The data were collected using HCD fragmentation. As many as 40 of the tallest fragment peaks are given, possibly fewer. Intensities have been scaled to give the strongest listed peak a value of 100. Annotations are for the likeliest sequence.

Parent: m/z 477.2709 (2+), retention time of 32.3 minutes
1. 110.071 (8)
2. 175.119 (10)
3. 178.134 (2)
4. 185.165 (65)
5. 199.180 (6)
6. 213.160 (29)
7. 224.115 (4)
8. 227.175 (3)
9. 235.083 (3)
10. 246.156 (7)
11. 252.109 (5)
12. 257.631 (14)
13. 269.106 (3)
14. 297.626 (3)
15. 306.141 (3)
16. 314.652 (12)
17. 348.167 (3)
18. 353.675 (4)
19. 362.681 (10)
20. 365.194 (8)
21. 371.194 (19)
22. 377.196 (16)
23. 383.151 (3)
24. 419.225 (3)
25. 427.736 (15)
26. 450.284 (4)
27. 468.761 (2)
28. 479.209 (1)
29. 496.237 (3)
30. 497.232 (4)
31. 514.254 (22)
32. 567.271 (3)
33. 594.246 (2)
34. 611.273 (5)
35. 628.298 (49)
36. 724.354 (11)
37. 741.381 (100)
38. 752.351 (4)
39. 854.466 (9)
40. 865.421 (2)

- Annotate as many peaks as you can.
  175.12 (y1 +R), 246.16 (y2 +A), 377.20 (y3 +M), 514.25 (y4 +H), 257.63 (y4 2+), 628.30 (y5 +N), 314.65 (y5 2+), 741.38 (y6 +L), 371.19 (y6 2+), 854.47 (y7 +I), 427.74 (y7 2+), 213.16 (b2 +VI), 497.23 (y4-NH3), 611.27 (y5-NH3), 306.14 (y5-NH3 2+), 724.35 (y6-NH3), 362.68 (y6-NH3 2+), 419.23 (y7-NH3 2+), 185.17 (a2), 468.76 (parent-NH3 2+), 199.18 (internal-IL-CO), 224.12 (internal-NH-CO), 227.18 (internal-IL), 252.11 (internal-NH), 269.11 (internal-HM), 365.19 (internal-LNH), 383.15 (internal-NHM), 110.07 (immonium H)

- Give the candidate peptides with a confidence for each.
  VILNHMAR
Certainty: 99%
Other candidates: nothing close